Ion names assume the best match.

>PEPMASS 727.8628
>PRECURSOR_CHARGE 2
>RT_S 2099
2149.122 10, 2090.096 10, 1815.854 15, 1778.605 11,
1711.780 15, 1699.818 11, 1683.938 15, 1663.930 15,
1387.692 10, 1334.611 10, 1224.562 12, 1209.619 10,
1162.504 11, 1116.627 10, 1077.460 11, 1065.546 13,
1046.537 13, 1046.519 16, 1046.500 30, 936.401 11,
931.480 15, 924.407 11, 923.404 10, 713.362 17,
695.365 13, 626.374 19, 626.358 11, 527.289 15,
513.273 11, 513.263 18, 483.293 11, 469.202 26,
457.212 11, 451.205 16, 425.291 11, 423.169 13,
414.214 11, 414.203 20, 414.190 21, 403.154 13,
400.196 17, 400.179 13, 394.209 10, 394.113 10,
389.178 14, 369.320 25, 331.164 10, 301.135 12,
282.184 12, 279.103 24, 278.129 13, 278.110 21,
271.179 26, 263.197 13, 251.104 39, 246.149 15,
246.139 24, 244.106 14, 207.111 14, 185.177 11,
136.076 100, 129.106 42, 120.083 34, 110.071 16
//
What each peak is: 246.149: y2 +NL; 513.263: b5; 626.358: b6 +I; 713.362: b7 +S; 931.480: b9 +FA; 1046.519: b10 +D; 1209.619: b11 +Y; 1224.562: y11-H2O; 695.365: b7-H2O; 400.179: int VGDQ; 414.203: int GDQI; 120.083: imm(F); 136.076: imm(Y)
Likeliest peptide: IVGDQISFADYNL (prob. 0.99)
Mods: none; Formula: C66H99N15O22; Calculated monoisotopic mass: 1453.7089 Da; Bonds covered: 6 of 12; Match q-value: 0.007; From protein: Glutathione S-transferase P (GSTP1, P09211); Residues: 144-156; Taxon: Homo sapiens; Measured neutral mass: 1453.711 Da; Stretches of unproven order: I1-Q5, F8-A9, N12-L13

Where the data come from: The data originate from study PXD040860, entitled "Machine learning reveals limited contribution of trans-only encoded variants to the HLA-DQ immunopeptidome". Sample origin: Homo sapiens. Enzyme: none (no digestion step). MS used: TripleTOF 5600.